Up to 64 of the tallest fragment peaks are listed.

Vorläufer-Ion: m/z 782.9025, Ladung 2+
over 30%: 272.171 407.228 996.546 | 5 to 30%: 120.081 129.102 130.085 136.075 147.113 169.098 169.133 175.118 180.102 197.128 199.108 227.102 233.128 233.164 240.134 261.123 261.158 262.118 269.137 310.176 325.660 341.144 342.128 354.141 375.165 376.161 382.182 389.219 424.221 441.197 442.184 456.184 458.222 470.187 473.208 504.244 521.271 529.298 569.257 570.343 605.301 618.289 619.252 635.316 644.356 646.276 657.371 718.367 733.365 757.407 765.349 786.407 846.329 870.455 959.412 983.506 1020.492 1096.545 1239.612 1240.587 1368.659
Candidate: VPEDQPIESPQVAR
Estimated confidence: firm, 99%
Molecular formula: C67H109N19O24
Monoisotopic mass: 1563.7893 Da
Mass error: +0.7 ppm
Explained intensity: 17%
Protein: Protein translocase subunit SecA (PANT1444_LOCUS21995, A0A7S0NGF1)
Measured neutral mass: 1563.790 Da
Residues the ladder does not order: P6-I7, P10-A13
Explained peaks:
175.118 y1
570.343 y5
657.371 y6
786.407 y7
996.546 y9
1239.612 y11
1368.659 y12
733.365 y13++
197.128 b2
441.197 b4
569.257 b5
169.133 a2

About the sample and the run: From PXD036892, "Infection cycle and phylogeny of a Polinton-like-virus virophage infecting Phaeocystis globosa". Sample details: method: Q Exactive HF. Digestion of the proteins employed trypsin. Fragmentation was done with HCD.